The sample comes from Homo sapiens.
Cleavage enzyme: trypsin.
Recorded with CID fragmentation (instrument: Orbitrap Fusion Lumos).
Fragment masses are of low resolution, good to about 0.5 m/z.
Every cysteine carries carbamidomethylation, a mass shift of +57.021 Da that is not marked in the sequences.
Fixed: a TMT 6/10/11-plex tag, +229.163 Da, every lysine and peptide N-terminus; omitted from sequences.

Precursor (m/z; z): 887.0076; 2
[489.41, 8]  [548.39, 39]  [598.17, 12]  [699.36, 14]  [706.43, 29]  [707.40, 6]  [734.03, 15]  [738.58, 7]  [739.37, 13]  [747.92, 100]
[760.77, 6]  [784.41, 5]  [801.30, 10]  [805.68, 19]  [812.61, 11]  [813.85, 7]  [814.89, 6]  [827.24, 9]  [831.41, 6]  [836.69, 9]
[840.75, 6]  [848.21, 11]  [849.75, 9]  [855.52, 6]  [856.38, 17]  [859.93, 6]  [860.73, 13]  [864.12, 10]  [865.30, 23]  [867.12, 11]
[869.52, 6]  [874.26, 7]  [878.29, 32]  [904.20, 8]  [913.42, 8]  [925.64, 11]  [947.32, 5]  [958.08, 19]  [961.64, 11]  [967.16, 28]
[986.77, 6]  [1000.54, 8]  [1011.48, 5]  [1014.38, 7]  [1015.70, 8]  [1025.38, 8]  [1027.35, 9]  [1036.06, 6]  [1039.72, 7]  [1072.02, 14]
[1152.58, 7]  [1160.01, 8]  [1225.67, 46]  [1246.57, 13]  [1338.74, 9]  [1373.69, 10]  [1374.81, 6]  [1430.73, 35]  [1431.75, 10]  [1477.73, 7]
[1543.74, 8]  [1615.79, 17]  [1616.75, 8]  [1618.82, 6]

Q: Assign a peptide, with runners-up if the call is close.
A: LGPTTLLNGELRPY
Estimated confidence: secure, 99%
Also possible: n/a

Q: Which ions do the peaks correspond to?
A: 548.39 (y4); 848.21 (y7); 961.64 (y8); 1373.69 (y12); 1430.73 (y13); 598.17 (b4); 699.36 (b5); 812.61 (b6); 925.64 (b7); 1039.72 (b8); 1225.67 (b10); 1338.74 (b11); 747.92 (b12^2); 831.41 (y7-17); 1477.73 (b12-17); 784.41 (a6); 878.29 (precursor-18^2); 1374.81 (y12 M+1); 1431.75 (y13 M+1)

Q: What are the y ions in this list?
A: y4, y7, y8, y12 and y13.

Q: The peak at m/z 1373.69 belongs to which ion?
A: The peak at m/z 1373.69 is y12: the last 12 residues (PTTLLNGELRPY), charge 1+.